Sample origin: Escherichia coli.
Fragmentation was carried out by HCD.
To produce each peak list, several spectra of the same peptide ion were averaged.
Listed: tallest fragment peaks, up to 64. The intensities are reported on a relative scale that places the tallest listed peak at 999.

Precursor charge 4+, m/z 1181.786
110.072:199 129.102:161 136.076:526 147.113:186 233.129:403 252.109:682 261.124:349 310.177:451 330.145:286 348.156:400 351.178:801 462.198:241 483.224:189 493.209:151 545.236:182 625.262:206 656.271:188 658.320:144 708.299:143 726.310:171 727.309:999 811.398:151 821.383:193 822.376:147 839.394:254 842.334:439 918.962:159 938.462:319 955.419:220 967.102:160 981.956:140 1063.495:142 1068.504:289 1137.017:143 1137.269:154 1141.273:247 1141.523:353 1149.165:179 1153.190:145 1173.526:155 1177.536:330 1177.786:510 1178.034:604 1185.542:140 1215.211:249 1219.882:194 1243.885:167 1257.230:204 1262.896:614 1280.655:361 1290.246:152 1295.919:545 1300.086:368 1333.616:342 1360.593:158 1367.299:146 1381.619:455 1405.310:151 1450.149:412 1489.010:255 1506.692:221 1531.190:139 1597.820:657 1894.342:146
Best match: YPSYNTIVGSGENGC(+57.02)ILHYTENEC(+57.02)ELRDGDLVLIDAGC(+57.02)EYK 98%
Theoretical neutral mass: 4723.1153 Da
Intensity explained: 69%
Assignments: 147.113: y1, 310.177: y2, 656.271: y5, 727.309: y6, 842.334: y7, 955.419: y8, 1068.504: y9, 1280.655: y11, 918.962: y16^2, 1381.619: y23^2, 1450.149: y24^2, 967.102: y24^3, 1506.692: y25^2, 1243.885: y32^3, 1262.896: y33^3, 1295.919: y34^3, 1333.616: y35^3, 1367.299: y36^3, 1405.310: y37^3, 261.124: b2, 348.156: b3, 625.262: b5, 726.310: b6, 839.394: b7, 938.462: b8, 981.956: b18^2, 1063.495: b19^2, 1300.086: b23^2, 129.102: y1-18, 330.145: b3-18, 493.209: b4-18, 708.299: b6-18, 821.383: b7-18, 822.376: b7-17, 233.129: a2, 811.398: a7, 1177.536: p-17^4, 462.198: int PSYN, 110.072: Imm-H, 136.076: Imm-Y, 1177.786: p-17^4 M+1, 1178.034: p-17^4 M+2